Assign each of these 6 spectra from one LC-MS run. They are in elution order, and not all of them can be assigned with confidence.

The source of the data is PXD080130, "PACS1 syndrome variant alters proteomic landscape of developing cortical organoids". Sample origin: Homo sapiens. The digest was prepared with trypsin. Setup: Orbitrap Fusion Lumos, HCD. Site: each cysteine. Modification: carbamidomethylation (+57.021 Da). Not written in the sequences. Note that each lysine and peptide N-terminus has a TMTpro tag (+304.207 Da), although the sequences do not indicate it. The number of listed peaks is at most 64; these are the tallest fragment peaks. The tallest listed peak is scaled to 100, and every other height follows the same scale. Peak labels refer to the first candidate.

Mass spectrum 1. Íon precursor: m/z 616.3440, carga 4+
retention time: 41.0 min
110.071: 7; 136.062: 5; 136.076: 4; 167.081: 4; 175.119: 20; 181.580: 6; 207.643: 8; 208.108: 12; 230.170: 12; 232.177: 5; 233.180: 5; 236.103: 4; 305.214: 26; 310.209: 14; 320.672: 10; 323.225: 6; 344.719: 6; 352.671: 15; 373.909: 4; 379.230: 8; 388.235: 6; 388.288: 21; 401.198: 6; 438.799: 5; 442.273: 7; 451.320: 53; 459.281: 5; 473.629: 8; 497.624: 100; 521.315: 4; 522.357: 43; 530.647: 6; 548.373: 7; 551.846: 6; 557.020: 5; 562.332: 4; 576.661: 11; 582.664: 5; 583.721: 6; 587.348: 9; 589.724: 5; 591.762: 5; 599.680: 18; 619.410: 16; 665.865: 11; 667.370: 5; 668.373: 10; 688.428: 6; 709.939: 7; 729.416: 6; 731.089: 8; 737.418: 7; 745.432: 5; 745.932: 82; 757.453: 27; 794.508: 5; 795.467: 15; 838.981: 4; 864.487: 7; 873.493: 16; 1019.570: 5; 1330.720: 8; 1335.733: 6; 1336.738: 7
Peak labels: 451.320 y1, 522.357 y2, 619.410 y3, 310.209 y3^2, 373.909 b4^3, 459.281 b6^3, 745.932 b7^2, 497.624 b7^3, 795.467 b8^2, 530.647 b8^3, 838.981 b9^2, 344.719 y4-H3PO4^2, 388.235 y5-H3PO4^2, 438.799 b2-NH3^2, 551.846 b4-NH3^2, 737.418 b7-NH3^2, 873.493 b10-H3PO4^2, 305.214 whole tag
Peptide: KRPEQQDVSS(ph)PAK
Conf.: secure
Not ruled out: -
Theoretical neutral mass: 2461.3512 Da
Protein: Serine/threonine-protein kinase WNK2 (WNK2, Q9Y3S1)
Species: Homo sapiens
Neutral mass: 2461.347 Da

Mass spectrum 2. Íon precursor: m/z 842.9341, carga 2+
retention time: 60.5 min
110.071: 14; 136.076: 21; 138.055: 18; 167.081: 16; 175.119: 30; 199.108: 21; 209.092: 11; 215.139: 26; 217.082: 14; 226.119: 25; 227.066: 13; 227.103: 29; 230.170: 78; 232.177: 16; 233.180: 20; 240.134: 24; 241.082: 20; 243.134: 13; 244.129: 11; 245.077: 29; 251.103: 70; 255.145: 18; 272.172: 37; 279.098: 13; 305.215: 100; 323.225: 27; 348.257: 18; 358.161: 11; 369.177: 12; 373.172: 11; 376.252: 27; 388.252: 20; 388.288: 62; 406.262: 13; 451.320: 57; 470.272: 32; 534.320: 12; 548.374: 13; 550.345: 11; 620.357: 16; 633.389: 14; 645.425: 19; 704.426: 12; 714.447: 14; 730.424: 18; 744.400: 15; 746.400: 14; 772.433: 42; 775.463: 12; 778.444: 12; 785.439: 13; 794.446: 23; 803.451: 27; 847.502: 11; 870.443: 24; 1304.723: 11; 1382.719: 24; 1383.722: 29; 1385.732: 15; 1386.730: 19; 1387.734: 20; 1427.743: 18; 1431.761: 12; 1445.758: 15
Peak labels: 175.119 y1, 272.172 y2, 470.272 y4, 376.252 b1, 534.320 b3, 633.389 b4, 704.426 b5, 775.463 b6, 255.145 y2-NH3, 348.257 a1, 305.215 whole tag
Peptide: AASVAAATTS(ph)PTPR
Conf.: uncertain
Not ruled out: AASVAAAT(ph)TSPTPR - outside chance; AASVAAATT(ph)SPTPR - outside chance
Protein: Zinc finger protein 652 (ZNF652, Q9Y2D9)
Species: Homo sapiens
Neutral mass: 1683.854 Da

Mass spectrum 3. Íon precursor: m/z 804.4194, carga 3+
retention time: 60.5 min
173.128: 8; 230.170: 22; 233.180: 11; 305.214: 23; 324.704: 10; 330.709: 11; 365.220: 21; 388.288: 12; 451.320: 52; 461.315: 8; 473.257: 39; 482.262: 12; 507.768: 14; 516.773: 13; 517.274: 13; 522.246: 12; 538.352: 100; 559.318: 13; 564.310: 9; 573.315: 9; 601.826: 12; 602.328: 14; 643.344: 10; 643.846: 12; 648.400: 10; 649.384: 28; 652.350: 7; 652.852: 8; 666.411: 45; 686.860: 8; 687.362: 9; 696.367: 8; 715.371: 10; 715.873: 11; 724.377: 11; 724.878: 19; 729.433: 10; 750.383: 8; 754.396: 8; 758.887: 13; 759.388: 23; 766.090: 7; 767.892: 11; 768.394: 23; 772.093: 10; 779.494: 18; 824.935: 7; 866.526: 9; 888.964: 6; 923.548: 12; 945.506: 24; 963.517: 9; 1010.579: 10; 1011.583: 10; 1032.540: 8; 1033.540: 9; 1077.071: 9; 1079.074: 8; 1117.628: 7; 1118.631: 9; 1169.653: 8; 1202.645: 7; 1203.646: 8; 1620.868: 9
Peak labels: 451.320 y1, 538.352 y2, 666.411 y3, 779.494 y4, 866.526 y5, 923.548 y6, 1010.579 y7, 461.315 b1, 330.709 b3^2, 522.246 b6^2, 648.400 y3-H2O, 649.384 y3-NH3, 324.704 y3-H2O^2, 729.433 b4-H3PO4, 365.220 b4-H3PO4^2, 945.506 b6-H3PO4, 473.257 b6-H3PO4^2, 1032.540 b7-H3PO4, 516.773 b7-H3PO4^2, 573.315 b8-H3PO4^2, 1202.645 b9-H3PO4, 601.826 b9-H3PO4^2, 652.350 b10-H3PO4^2, 724.377 b12-H3PO4^2, 767.892 b13-H3PO4^2, 305.214 whole tag, 517.274 b7-H3PO4^2 13C, 602.328 b9-H3PO4^2 13C, 652.852 b10-H3PO4^2 13C, 724.878 b12-H3PO4^2 13C, 1011.583 y7 13C, 1033.540 b7-H3PO4 13C, 1203.646 b9-H3PO4 13C
Peptide: RAQS(ph)TDSLGTSGSLQSK
Conf.: probable
Not ruled out: -
Theoretical neutral mass: 2410.2350 Da
Protein: Rab GTPase-binding effector protein 1 (RABEP1, Q15276)
Species: Homo sapiens
Neutral mass: 2410.236 Da

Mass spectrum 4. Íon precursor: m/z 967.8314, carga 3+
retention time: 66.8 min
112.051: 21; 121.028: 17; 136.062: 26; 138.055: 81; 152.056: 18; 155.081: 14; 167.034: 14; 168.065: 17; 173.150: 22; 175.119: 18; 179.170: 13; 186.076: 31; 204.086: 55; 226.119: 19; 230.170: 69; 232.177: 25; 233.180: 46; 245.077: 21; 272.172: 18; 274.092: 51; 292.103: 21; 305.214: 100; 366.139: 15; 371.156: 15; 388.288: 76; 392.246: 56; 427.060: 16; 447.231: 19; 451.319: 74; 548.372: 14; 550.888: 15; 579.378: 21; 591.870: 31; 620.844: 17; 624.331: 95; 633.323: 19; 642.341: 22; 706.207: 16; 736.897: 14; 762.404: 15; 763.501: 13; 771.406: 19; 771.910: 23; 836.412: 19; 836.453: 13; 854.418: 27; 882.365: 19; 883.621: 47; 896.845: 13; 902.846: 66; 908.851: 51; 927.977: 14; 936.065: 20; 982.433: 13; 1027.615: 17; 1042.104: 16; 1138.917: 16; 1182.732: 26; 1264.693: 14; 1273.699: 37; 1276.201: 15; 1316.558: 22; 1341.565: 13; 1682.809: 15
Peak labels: 451.319 y1, 883.621 y2, 1182.732 y5, 591.870 y5^2, 392.246 b1, 624.331 b3-H3PO4, 836.412 b5-H3PO4, 305.214 whole tag
Peptide: SYS(ph)PDGKES(ph)PSDKK
Conf.: uncertain
Not ruled out: SYSPDGKES(ph)PS(ph)DKK - outside chance
Protein: Matrin-3 (MATR3, P43243)
Species: Homo sapiens
Neutral mass: 2900.472 Da

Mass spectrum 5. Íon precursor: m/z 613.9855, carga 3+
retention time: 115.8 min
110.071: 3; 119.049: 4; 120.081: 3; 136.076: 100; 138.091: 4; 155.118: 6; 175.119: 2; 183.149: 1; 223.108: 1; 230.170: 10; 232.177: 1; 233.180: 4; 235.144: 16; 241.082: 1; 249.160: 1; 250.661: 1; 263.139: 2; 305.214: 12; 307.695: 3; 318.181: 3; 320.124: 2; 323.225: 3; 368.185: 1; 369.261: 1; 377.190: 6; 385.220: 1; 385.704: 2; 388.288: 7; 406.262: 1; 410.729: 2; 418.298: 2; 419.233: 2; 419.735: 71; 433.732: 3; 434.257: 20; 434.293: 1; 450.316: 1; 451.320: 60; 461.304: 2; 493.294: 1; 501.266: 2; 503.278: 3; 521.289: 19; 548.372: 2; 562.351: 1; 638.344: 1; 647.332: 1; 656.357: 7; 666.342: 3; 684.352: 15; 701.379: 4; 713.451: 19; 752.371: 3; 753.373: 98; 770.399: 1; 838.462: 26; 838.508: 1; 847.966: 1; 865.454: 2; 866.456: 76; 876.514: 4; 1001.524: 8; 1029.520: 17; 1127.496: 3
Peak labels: 451.320 y1, 307.695 y2^2, 713.451 y3, 876.514 y4, 434.257 b1, 521.289 b2, 684.352 b3, 1127.496 b6, 434.293 y1-NH3, 503.278 b2-H2O, 666.342 b3-H2O, 753.373 b4-H3PO4, 866.456 b5-H3PO4, 1029.520 b6-H3PO4, 406.262 a1, 493.294 a2, 656.357 a3, 235.144 internal-YV-CO, 263.139 internal-YV, 136.076 imm Y, 305.214 whole tag
Peptide: ESYS(ph)IYVYK
Conf.: secure
Not ruled out: -
Theoretical neutral mass: 1838.9353 Da
Neutral mass: 1838.935 Da

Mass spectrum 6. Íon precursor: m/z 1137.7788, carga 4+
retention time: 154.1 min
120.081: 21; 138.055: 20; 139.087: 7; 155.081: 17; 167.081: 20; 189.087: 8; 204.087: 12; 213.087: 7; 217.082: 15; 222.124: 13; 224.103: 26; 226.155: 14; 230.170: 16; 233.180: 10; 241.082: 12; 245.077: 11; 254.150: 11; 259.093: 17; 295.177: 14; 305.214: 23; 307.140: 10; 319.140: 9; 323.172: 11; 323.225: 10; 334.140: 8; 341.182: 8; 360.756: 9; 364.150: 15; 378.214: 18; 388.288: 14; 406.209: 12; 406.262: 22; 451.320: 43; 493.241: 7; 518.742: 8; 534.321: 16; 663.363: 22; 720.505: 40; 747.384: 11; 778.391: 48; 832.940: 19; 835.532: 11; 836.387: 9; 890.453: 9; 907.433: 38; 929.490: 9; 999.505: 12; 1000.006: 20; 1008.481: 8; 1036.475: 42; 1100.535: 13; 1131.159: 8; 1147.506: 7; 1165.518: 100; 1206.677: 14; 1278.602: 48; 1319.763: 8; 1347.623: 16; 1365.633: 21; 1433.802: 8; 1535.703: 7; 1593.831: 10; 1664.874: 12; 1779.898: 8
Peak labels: 451.320 y1, 720.505 y3, 360.756 y3^2, 835.532 y4, 1206.677 y7, 1319.763 y8, 1433.802 y9, 1593.831 y10, 1664.874 y11, 832.940 y11^2, 1779.898 y12, 890.453 y12^2, 999.505 y14^2, 1100.535 y16^2, 406.262 b1, 534.321 b2, 663.363 b3, 778.391 b4, 907.433 b5, 1036.475 b6, 1165.518 b7, 1278.602 b8, 1365.633 b9, 1147.506 b7-H2O, 1347.623 b9-H2O, 1535.703 b11-H3PO4, 1008.481 a6, 155.081 internal-PG, 189.087 internal-ST, 217.082 internal-SE, 241.082 internal-EE-H2O, 245.077 internal-ED, 254.150 internal-PGV, 259.093 internal-EE, 334.140 internal-DAF, 341.182 internal-PGVS, 364.150 internal-SEF, 120.081 imm F, 305.214 whole tag, 1000.006 y14^2 13C
Peptide: TQEDEEEISTS(ph)PGVSEFVSDAFDACNLNQEDLRK
Conf.: favoured
Not ruled out: TQEDEEEISTSPGVS(ph)EFVSDAFDACNLNQEDLRK - outside chance
Protein: Synapse-associated protein 1 (SYAP1, Q96A49)
Species: Homo sapiens
Neutral mass: 4547.086 Da